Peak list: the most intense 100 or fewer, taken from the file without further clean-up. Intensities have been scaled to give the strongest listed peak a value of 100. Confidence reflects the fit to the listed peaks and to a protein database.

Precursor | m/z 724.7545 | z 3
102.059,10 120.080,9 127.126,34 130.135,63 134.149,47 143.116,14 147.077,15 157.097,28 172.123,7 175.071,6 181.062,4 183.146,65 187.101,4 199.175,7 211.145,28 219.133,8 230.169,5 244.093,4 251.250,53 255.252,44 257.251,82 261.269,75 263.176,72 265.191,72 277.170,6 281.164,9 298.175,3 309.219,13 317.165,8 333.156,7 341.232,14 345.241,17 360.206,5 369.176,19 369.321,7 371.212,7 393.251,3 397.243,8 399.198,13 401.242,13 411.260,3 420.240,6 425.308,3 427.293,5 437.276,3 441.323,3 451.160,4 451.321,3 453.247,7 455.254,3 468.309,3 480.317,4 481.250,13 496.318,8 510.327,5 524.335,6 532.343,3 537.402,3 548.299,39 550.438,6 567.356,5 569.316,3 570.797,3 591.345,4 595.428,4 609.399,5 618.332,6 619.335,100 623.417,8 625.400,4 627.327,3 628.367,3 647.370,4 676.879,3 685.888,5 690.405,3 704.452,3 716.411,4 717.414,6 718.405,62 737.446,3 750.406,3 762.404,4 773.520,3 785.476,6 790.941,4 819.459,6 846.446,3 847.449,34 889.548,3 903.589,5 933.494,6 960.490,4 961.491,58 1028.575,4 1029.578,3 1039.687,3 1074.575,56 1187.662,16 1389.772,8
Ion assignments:
619.34: b3
130.14: reporter ion
718.41: b4
961.49: b6
1074.58: b7
134.15: reporter ion
548.30: b2
847.45: b5
127.13: reporter ion
1187.66: b8
397.24: internal-SPLV
219.13: y2
785.48: y8
420.24: b1
933.49: a6
427.29: internal-ILLS
480.32: internal-PLVVA
591.35: a3
298.18: internal-LSP
690.41: a4
411.26: internal-LLSP
Sequences that fit:
- (tmtpro)-DQAVENILLSPLVVASSL, 0.99
Calculated mass: 2171.2374 Da
Share of listed intensity explained: 37%
Bonds covered: 10 of 17
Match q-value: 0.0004
Observed mass: 2171.242 Da
Peptide ends: one end was not made by the enzyme

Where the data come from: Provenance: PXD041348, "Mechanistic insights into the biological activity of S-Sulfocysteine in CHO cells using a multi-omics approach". The specimen is from Cricetulus griseus. Digestion: trypsin. Tandem mass spectra were obtained on timsTOF Pro.